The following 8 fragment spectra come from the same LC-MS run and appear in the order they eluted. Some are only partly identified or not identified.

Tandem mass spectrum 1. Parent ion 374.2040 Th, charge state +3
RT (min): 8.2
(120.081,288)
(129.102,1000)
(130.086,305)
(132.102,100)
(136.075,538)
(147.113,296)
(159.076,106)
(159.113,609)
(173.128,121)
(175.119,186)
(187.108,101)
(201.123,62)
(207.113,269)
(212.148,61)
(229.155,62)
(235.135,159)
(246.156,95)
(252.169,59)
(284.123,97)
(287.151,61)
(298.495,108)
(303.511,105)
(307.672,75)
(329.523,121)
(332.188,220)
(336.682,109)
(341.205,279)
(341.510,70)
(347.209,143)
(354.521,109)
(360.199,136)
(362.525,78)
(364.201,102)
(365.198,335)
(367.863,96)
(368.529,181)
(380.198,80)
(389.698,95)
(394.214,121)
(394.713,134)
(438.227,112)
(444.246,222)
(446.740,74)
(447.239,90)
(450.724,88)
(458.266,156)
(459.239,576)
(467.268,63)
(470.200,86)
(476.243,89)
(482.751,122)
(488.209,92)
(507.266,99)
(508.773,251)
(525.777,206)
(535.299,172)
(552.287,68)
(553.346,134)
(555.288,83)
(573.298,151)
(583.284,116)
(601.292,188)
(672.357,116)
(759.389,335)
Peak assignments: 175.119 y1 +R, 246.156 y2 +A, 360.199 y3 +N, 507.266 y4 +F, 332.188 y5^2 +R, 389.698 y6^2 +D, 187.108 b2 +SV, 307.672 b5^2 +RDR, 438.227 b7^2 +FN, 459.239 y7-NH3^2, 508.773 y8-NH3^2, 159.113 a2, 368.529 precursor-NH3^3, 120.081 F immonium
Leading candidate: SVRDRFNAR - 0.99
Monoisotopic mass: 1119.5897 Da
Precursor neutral mass: 1119.590 Da

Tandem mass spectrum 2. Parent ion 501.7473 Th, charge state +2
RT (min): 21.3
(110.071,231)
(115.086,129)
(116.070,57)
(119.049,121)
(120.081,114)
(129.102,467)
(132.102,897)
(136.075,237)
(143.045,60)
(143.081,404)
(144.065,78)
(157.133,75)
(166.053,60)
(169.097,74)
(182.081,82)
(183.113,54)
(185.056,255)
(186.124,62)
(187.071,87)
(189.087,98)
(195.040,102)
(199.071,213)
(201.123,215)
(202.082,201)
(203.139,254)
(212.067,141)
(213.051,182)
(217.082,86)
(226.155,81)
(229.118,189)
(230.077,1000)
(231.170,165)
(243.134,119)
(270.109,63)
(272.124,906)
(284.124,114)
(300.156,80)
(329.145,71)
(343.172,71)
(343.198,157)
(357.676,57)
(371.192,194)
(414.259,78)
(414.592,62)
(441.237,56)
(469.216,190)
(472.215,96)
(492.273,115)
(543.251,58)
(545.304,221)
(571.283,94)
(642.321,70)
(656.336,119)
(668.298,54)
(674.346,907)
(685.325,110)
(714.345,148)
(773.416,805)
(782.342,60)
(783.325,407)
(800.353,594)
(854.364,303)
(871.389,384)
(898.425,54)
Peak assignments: 132.102 y1 +L, 203.139 y2 +A, 545.304 y5 +RAD, 674.346 y6 +E, 773.416 y7 +V, 230.077 b2 +DN, 329.145 b3 +V, 685.325 b6 +ERA, 800.353 b7 +D, 871.389 b8 +A, 300.156 y3-H2O, 371.192 y4-H2O, 656.336 y6-H2O, 212.067 b2-H2O, 213.051 b2-NH3, 668.298 b6-NH3, 782.342 b7-H2O, 783.325 b7-NH3, 854.364 b8-NH3, 202.082 a2, 187.071 int AD, 201.123 int VE-CO, 229.118 int VE, 343.172 int RAD, 472.215 int ERAD
Leading candidate: DNVERADAL - 0.99
Monoisotopic mass: 1001.4778 Da
Precursor neutral mass: 1001.480 Da

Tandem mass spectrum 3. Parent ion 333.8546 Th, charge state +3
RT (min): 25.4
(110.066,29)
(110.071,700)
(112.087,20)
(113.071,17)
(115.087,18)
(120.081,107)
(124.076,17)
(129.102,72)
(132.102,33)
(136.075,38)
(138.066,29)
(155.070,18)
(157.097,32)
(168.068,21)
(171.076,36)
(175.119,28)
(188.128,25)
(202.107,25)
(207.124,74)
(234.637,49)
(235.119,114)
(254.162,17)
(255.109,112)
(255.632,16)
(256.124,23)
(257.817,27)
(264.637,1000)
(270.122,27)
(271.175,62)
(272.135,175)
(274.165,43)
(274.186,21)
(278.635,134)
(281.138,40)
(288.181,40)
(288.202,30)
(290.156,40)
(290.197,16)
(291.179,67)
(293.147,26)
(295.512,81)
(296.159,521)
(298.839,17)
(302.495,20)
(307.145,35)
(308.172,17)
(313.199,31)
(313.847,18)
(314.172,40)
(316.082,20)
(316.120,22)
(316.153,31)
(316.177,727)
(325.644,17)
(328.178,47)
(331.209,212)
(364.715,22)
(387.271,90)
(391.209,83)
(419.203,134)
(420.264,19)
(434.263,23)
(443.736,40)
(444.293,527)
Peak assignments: 132.102 y1 +L, 288.202 y2 +R, 387.271 y3 +V, 444.293 y4 +G, 291.179 y5^2 +H, 364.715 y6^2 +F, 295.512 y7^3 +R, 272.135 b2 +DR, 419.203 b3 +F, 278.635 b4^2 +H, 307.145 b5^2 +G, 271.175 y2-NH3, 255.109 b2-NH3, 270.122 b4-NH3^2, 391.209 a3, 328.178 precursor-NH3^3, 313.199 int GVR, 110.071 H immonium, 112.087 R-NH3 immonium, 120.081 F immonium
Leading candidate: DRFHGVRL - 0.99
Monoisotopic mass: 998.5410 Da
Precursor neutral mass: 998.542 Da

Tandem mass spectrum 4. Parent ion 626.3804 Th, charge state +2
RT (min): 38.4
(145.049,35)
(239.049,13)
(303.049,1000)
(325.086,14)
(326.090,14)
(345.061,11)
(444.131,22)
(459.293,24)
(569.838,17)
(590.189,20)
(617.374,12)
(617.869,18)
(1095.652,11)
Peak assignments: 1095.652 y10, 617.374 precursor-H2O^2, 617.869 precursor-NH3^2
Leading candidate: RPITPGTLRQL - 0.60
Precursor neutral mass: 1250.746 Da

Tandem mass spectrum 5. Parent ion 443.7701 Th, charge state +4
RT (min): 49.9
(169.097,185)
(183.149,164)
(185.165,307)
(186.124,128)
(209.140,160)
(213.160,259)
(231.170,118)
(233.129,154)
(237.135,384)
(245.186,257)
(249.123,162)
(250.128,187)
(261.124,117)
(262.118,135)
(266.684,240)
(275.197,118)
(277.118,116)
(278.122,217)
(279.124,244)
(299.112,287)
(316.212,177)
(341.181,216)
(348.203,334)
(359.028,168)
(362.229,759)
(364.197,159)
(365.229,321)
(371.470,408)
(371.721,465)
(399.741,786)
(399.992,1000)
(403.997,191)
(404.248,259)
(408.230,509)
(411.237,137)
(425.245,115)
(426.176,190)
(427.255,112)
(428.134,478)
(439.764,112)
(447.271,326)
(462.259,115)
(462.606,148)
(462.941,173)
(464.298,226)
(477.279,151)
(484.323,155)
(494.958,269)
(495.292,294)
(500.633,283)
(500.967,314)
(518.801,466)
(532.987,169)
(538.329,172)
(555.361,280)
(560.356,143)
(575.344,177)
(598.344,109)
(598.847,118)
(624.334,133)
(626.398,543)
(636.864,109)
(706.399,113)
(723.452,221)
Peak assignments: 245.186 y2 +LI, 598.344 y10^2, 365.229 b3 +KVH, 464.298 b4 +V, 626.398 y6-NH3, 348.203 b3-NH3, 447.271 b4-NH3, 560.356 b5-NH3, 411.237 b7-NH3^2, 706.399 b12-NH3^2, 598.847 y10^2 M+1
Leading candidate: KVHVIFNYKGKNVLI - 0.90
Monoisotopic mass: 1771.0509 Da
Precursor neutral mass: 1771.051 Da

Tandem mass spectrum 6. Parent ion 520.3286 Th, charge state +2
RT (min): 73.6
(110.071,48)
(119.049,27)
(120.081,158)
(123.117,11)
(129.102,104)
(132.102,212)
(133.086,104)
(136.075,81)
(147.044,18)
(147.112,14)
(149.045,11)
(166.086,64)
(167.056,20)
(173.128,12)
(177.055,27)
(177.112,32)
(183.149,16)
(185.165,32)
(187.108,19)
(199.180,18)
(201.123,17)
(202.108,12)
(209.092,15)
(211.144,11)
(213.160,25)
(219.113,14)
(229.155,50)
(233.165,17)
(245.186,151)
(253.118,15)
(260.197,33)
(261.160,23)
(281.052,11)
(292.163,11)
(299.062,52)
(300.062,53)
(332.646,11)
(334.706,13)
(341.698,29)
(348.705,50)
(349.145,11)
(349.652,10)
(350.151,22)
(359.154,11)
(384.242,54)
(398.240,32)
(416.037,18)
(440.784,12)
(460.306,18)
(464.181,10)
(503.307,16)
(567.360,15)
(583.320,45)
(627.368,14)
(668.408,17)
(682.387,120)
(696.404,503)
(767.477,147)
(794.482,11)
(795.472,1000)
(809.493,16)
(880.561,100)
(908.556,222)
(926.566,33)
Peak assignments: 132.102 y1 +L, 245.186 y2 +I, 926.566 y8, 211.144 b2 +IP, 567.360 b5 +RSL, 696.404 b6 +E, 348.705 b6^2, 795.472 b7 +V, 398.240 b7^2, 908.556 b8 +I, 183.149 a2, 668.408 a6, 767.477 a7, 880.561 a8, 173.128 int SL-CO, 185.165 int VI-CO, 201.123 int SL, 213.160 int VI, 583.320 int PRSLE, 682.387 int PRSLEV
Leading candidate: IPRSLEVIL - 0.99
Monoisotopic mass: 1038.6437 Da
Precursor neutral mass: 1038.643 Da

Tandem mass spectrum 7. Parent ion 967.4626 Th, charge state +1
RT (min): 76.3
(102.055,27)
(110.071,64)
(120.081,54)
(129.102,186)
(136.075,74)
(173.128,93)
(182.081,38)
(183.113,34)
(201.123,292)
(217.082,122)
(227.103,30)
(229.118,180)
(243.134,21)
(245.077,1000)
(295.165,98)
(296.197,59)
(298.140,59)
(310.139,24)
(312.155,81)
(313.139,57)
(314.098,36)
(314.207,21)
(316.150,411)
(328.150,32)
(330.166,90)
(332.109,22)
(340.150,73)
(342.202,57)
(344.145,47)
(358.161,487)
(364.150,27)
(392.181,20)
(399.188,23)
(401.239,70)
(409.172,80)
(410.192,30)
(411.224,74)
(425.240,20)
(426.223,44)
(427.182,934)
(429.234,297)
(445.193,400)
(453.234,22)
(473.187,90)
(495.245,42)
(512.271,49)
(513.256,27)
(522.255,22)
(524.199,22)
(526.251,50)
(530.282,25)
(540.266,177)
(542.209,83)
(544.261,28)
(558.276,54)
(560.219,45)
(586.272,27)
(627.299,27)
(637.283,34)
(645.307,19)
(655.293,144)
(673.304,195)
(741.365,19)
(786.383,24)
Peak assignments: 182.081 y1 +Y, 295.165 y2 +L, 410.192 y3 +D, 245.077 b2 +DE, 358.161 b3 +I, 445.193 b4 +S, 558.276 b5 +I, 673.304 b6 +D, 786.383 b7 +L, 392.181 y3-H2O, 427.182 b4-H2O, 540.266 b5-H2O, 655.293 b6-H2O, 217.082 a2, 330.166 a3, 530.282 a5, 645.307 a6, 173.128 int IS-CO, 183.113 int IS-H2O, 201.123 int IS, 229.118 int ID, 243.134 int EI, 296.197 int ISI-H2O, 298.140 int SID-H2O, 314.207 int ISI, 316.150 int SID, 342.202 int IDL, 429.234 int ISID, 102.055 E immonium, 136.075 Y immonium
Leading candidate: DEISIDLY - 0.99
Monoisotopic mass: 966.4546 Da
Precursor neutral mass: 966.455 Da

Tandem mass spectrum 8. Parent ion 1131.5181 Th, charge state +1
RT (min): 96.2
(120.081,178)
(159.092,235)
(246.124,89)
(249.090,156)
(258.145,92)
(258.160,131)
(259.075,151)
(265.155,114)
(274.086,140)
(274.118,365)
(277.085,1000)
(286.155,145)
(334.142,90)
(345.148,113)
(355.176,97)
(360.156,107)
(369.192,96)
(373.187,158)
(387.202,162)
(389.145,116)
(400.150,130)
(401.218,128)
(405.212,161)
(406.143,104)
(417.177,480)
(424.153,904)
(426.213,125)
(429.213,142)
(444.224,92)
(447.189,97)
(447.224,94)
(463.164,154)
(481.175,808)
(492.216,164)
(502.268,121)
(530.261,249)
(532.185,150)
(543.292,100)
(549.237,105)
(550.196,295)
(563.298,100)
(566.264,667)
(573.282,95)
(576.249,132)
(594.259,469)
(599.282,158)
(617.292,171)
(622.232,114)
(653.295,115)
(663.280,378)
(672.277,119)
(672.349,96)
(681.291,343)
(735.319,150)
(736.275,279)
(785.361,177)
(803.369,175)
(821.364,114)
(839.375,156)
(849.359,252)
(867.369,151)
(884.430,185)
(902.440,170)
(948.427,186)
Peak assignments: 265.155 y2 +VF, 277.085 b2 +M(ox)E, 424.153 b3 +F, 481.175 b4 +G, 594.259 b5 +L, 681.291 b6 +S, 867.369 b7 +W, 360.156 b3-CH4SO, 417.177 b4-CH4SO, 463.164 b4-H2O, 530.261 b5-CH4SO, 576.249 b5-H2O, 617.292 b6-CH4SO, 663.280 b6-H2O, 803.369 b7-CH4SO, 849.359 b7-H2O, 902.440 b8-CH4SO, 948.427 b8-H2O, 249.090 a2, 566.264 a5, 653.295 a6, 839.375 a7, 246.124 int SW-CO, 258.145 int GLS, 258.160 int WV-CO, 274.118 int SW, 286.155 int WV, 334.142 int EFG, 355.176 int SWV-H2O, 369.192 int LSW-H2O, 373.187 int SWV, 387.202 int LSW, 405.212 int FGLS, 444.224 int GLSW, 447.224 int EFGL, 120.081 F immonium, 159.092 W immonium
Leading candidate: M(ox)EFGLSWVF - 0.99
Monoisotopic mass: 1130.5107 Da
Precursor neutral mass: 1130.511 Da

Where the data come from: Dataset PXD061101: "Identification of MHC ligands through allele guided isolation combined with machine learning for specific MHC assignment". The sample was prepared from Homo sapiens. W6/32 immunoprecipitation of MHC class I from CHAPS lysates, TFA elution, split onto C18 Sep-Pak with 5/20/35/50% ACN or sequential elution, C18 desalting; nanoLC (EASY-nLC 1200, C18-AQ, 44 min) on Orbitrap Exploris 480 / Q Exactive, DDA. Note that the peptides were measured with no protease digestion. Ions fragmented via HCD.